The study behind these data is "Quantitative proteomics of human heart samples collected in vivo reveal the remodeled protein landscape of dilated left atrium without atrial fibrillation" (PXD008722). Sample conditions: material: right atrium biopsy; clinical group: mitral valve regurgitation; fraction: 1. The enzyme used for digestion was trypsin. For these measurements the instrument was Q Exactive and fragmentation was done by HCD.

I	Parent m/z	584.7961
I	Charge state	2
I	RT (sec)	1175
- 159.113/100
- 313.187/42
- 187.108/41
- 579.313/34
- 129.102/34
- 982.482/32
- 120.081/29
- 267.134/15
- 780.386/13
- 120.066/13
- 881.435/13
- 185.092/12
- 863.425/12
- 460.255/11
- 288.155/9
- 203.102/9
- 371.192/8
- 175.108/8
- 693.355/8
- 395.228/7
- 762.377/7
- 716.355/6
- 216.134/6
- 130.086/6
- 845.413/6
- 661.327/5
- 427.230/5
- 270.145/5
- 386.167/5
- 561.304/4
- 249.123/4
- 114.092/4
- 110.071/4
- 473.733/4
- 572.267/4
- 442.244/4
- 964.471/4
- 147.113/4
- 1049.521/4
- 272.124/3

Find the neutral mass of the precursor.
Subtract 1.00728 from the m/z and multiply the result by 2: 1167.578 Da.

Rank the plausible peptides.
1. SVTTSNPSKFT [0.99]

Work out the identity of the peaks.
| m/z | ion |
|---|---|
| 120.066 | y_1 |
| 120.081 | imm F |
| 159.113 | a_2 |
| 175.108 | internal TT-CO |
| 185.092 | internal PS |
| 187.108 | b_2 |
| 203.102 | internal TT |
| 216.134 | internal SK |
| 249.123 | y_2-H2O |
| 267.134 | y_2 |
| 270.145 | b_3-H2O |
| 288.155 | b_3 |
| 313.187 | internal PSK |
| 371.192 | b_4-H2O |
| 386.167 | internal SNPS |
| 395.228 | y_3 |
| 427.230 | internal NPSK |
| 460.255 | internal PSKF |
| 561.304 | y_5-H2O |
| 572.267 | b_6-H2O |
| 579.313 | y_5 |
| 693.355 | y_6 |
| 762.377 | y_7-H2O |
| 780.386 | y_7 |
| 863.425 | y_8-H2O |
| 881.435 | y_8 |
| 964.471 | y_9-H2O |
| 982.482 | y_9 |
| 1049.521 | b_10 |

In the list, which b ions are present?
b2, b3 and b10.

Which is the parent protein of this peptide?
Cysteine and glycine-rich protein 3 (CSRP3, P50461), residues 101 to 111.

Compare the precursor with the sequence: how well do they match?
That is an error of +0.4 ppm, since the calculated m/z is 584.7959.